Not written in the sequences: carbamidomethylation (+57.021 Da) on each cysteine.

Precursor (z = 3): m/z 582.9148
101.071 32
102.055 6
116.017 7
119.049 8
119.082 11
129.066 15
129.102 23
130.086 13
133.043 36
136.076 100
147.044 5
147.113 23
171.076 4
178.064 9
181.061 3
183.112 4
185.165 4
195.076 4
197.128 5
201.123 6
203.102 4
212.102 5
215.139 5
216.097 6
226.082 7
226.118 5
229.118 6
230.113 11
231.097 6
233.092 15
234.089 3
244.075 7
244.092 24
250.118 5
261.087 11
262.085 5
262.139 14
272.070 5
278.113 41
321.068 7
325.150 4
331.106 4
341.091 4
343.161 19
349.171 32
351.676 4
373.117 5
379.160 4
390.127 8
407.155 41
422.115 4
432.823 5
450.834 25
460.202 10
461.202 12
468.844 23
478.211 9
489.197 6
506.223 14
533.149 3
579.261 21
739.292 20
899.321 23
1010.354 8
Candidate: YNEVLTQCCTESDK - very high
Mass error: -0.6 ppm
From protein: Albumin (Alb, P02770)
Residues whose order the peaks leave open: Y1-N2, L5-Q7
What each peak is: 101.071 = imm Q | 102.055 = imm E | 129.102 = y1-H2O | 130.086 = y1-NH3 | 133.043 = imm C(cam) | 136.076 = imm Y | 147.113 = y1 | 197.128 = int(LT-H2O) | 201.123 = int(EV-CO) | 212.102 = int(TQ-H2O) | 215.139 = int(LT) | 216.097 = int(NE-CO) | 226.082 = int(NE-H2O) | 229.118 = int(EV) | 230.113 = int(TQ) | 231.097 = y4-NH3(2+) | 234.089 = int(CT-CO) | 244.075 = int(CT-H2O) | 244.092 = int(NE) | 250.118 = a2 | 261.087 = b2-NH3 | 262.085 = int(CT) | 262.139 = y2 | 278.113 = b2 | 321.068 = int(CC) | 325.150 = int(NEV-H2O) | 343.161 = int(NEV) | 349.171 = y3 | 379.160 = a3 | 390.127 = b3-NH3 | 407.155 = b3 | 422.115 = int(CCT) | 460.202 = y4-H2O | 478.211 = y4 | 489.197 = b4-NH3 | 506.223 = b4 | 579.261 = y5 | 739.292 = y6 | 899.321 = y7 | 1010.354 = y8-NH3

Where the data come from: Species: Rattus norvegicus. Sample details: method: nanoLC-MS/MS, data-dependent acquisition, label-free. Proteins were cut into peptides with trypsin.